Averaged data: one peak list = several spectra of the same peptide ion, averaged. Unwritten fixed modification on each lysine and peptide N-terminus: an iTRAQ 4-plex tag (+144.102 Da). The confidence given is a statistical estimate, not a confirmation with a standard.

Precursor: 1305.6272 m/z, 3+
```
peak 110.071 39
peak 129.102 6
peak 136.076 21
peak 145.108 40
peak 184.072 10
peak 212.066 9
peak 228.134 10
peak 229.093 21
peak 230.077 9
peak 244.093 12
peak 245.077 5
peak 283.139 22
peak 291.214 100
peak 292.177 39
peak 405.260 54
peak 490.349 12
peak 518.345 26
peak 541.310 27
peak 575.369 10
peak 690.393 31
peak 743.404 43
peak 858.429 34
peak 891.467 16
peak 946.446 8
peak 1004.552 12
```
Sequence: FLLGDSNINTHQYENENTPNAVNNNVDTTSYK
How sure: 90%
Mods: only the fixed ones
Elemental formula: C162[13C]6H256N46[15N]2O60
Monoisotopic mass: 3913.8598 Da
Matched intensity: 92%
Fragment ions:
- 110.071: immonium H
- 136.076: immonium Y
- 145.108: cleaved tag
- 228.134: internal NI
- 229.093: internal NN
- 244.093: internal EN
- 283.139: internal PNA
- 291.214: y1
- 292.177: b1
- 405.260: b2
- 490.349: a3
- 518.345: b3
- 541.310: y3
- 575.369: b4
- 690.393: b5
- 743.404: y5
- 858.429: y6
- 891.467: b7
- 1004.552: b8

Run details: The biological source of the sample is Plasmodium falciparum. MS/MS fragmentation: HCD.